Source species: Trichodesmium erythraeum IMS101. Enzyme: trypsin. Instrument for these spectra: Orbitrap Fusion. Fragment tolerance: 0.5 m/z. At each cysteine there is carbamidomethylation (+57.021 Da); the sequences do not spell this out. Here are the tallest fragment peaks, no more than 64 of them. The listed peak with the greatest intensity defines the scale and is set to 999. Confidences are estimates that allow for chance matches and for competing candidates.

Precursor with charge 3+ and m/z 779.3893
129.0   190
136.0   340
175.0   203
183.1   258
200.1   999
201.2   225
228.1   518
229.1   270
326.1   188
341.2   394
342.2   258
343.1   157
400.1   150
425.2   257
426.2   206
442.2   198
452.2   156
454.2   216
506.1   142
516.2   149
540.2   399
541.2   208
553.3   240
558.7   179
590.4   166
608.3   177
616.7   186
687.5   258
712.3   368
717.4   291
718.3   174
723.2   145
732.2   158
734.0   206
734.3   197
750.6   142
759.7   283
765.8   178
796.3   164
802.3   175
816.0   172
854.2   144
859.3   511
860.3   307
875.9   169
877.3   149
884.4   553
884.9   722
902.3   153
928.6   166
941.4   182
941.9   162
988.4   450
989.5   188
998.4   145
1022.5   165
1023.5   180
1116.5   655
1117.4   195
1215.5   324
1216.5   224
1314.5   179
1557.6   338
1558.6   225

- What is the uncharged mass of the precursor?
  2335.146 Da, the result of (m/z minus 1.00728) times 3.

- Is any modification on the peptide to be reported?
  No, nothing to report.

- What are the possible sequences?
  NLINNPLGGEVVKEFGDDSYR
Chance of being right: 99%

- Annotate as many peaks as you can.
  y1 at 175.0, y3 at 425.2, y4 at 540.2, y6 at 712.3, y7 at 859.3, y8 at 988.4, y9 at 1116.5, y9^2 at 558.7, y10 at 1215.5, y10^2 at 608.3, y11 at 1314.5, y13^2 at 750.6, y14 at 1557.6, y16^2 at 884.9, y17^2 at 941.4, y18^2 at 998.4, b2 at 228.1, b3 at 341.2, b10 at 1022.5, a2 at 200.1, immonium Y at 136.0, y7 iso1 at 860.3, y8 iso1 at 989.5, y9 iso1 at 1117.4, y10 iso1 at 1216.5, y14 iso1 at 1558.6